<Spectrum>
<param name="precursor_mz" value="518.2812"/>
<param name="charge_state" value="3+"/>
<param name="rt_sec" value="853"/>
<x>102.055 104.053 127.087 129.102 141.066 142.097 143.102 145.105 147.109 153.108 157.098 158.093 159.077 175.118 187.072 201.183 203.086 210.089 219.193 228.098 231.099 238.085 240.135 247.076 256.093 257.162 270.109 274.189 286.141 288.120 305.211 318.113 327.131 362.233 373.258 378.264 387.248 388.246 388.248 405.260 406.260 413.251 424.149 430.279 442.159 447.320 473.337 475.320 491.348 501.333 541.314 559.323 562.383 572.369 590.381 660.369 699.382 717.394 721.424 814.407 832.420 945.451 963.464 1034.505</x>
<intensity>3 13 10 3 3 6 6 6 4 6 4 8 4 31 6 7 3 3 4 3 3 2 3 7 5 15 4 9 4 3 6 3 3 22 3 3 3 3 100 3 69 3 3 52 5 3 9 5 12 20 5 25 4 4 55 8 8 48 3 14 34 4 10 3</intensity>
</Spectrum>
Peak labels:
mz,ion
175.118,y1 +R
274.189,y2 +V
373.258,y3 +V
430.279,y4 +G
559.323,y5 +E
660.369,y6 +T
717.394,y7 +G
832.420,y8 +D
963.464,y9 +M
1034.505,y10 +A
406.260,b1 +[+304.2054]-T
590.381,b3 +IA
721.424,b4 +M
158.093,y1-NH3
257.162,y2-NH3
413.251,y4-NH3
541.314,y5-H2O
699.382,y7-H2O
814.407,y8-H2O
945.451,y9-H2O
501.333,b2-H2O
572.369,b3-H2O
378.264,a1
491.348,a2
562.383,a3
129.102,internal GV-CO
141.066,internal GT-H2O
157.098,internal GV
159.077,internal GT
187.072,internal EG
203.086,internal AM
231.099,internal TE
247.076,internal MD
270.109,internal GTE-H2O
286.141,internal EGV
288.120,internal GTE
318.113,internal AMD
102.055,E immonium
104.053,M immonium
305.211,tag ion
Top candidate: [+304.2054]-TIAMDGTEGVVR
Reliability: very strong
Modifications: an iTRAQ 8-plex tag on the N-terminus; Molecular formula: C58[13C]7H113N18[15N]O22S; Calculated monoisotopic mass: 1551.8233 Da; Matched intensity: 70%; Backbone bonds with an ion: 11 of 11; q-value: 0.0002; Observed mass: 1551.822 Da

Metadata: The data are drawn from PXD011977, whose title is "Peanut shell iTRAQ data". Taxonomy: Arachis hypogaea. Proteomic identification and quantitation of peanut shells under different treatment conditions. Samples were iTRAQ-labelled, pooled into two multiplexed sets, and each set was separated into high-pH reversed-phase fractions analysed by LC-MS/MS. Recorded for this sample: run type: fraction series; material: shell; extract: high-pH reversed-phase peptide fraction; itraq channels: mixed treatment conditions. Protein cleavage by trypsin. MS/MS acquired on TripleTOF 5600.